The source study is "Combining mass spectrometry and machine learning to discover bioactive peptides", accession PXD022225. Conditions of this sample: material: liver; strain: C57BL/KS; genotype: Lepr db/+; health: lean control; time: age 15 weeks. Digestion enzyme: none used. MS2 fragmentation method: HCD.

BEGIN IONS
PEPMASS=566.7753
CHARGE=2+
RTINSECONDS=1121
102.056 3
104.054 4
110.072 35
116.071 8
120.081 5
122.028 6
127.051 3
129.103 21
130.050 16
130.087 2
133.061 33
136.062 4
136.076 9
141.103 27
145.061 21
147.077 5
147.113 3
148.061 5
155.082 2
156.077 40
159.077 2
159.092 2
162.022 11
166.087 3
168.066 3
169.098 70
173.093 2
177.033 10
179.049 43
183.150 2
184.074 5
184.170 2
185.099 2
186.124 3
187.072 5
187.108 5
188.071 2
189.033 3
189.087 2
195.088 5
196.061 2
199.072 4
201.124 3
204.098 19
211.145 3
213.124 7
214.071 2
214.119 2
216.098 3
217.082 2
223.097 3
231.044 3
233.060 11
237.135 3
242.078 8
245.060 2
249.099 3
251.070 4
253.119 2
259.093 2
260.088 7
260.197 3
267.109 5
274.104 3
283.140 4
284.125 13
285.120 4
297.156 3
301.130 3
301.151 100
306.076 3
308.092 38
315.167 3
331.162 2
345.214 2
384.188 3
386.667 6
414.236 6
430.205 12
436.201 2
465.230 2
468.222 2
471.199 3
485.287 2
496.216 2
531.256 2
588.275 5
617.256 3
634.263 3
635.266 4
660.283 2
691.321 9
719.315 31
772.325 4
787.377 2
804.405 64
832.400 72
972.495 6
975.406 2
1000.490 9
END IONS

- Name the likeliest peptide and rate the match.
  RTGDTGMLPAN - near certain

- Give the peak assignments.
  301.151 [y3] | 832.400 [b8] | 804.405 [a8] | 133.061 [y1] | 719.315 [b7] | 204.098 [y2] | 284.125 [y3-NH3] | 430.205 [b4] | 1000.490 [b10] | 691.321 [a7] | 972.495 [a10] | 414.236 [y4] | 588.275 [b6] | 187.072 [y2-NH3] | 283.140 [y3-H2O] | 104.054 [immonium M] | 274.104 [internal TGD] | 465.230 [b9++] | 531.256 [b5]

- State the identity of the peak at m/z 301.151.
  m/z 301.151 represents y3, namely the last 3 residues (PAN), charge 1+.